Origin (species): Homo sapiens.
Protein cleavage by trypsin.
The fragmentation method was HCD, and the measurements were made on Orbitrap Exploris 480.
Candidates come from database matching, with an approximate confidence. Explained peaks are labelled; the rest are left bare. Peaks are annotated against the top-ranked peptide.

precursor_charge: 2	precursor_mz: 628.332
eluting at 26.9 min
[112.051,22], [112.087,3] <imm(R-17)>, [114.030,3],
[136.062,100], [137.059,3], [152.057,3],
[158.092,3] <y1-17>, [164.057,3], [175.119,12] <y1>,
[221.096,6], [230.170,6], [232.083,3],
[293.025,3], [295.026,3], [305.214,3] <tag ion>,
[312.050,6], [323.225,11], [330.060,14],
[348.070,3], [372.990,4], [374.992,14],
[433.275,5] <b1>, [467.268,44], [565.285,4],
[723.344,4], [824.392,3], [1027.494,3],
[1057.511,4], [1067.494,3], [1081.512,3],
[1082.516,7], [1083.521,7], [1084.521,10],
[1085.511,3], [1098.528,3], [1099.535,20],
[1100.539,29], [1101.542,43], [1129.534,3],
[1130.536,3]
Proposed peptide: (+304.21)-QTSGTSNTR (90%)
Theoretical neutral mass: 1254.6489 Da; Share of listed intensity explained: 6%; Measured neutral mass: 1254.649 Da